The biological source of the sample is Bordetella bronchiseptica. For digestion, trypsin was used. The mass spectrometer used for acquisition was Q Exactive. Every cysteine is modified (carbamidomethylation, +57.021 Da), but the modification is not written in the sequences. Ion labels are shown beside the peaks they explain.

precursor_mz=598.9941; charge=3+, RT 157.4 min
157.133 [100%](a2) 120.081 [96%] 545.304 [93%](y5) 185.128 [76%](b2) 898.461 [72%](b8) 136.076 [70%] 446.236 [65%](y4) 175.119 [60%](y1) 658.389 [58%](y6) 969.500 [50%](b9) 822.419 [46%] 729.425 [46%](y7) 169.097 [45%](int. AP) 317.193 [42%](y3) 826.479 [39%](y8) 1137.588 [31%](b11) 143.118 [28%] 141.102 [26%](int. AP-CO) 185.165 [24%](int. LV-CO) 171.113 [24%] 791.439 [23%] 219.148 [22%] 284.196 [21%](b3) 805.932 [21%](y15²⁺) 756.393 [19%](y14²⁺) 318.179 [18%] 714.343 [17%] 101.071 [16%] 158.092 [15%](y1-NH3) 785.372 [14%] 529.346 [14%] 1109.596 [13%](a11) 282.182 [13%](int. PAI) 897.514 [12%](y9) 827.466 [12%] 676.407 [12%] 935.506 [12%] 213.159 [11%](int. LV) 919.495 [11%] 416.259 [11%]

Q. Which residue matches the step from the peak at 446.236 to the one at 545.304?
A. A gap of 99.068 fits valine (V), residue mass 99.068.

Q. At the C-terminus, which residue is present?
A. R (arginine).

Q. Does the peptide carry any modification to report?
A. No modifications to list.

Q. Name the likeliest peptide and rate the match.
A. ALVLDRDDAPAIVEAAR
How sure: 99%
Also possible: none close

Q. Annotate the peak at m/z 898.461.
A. The annotation at m/z 898.461 is b8, which stands for the first 8 residues (ALVLDRDD), charge 1+.

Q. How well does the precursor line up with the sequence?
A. m/z calculated: 598.9951. Resulting error: -1.7 ppm.

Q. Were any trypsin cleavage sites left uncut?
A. 1, on the C-terminal side of R6.

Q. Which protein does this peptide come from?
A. Acetylornithine aminotransferase 2 (argD2, Q7WDN7), residues 334 to 350.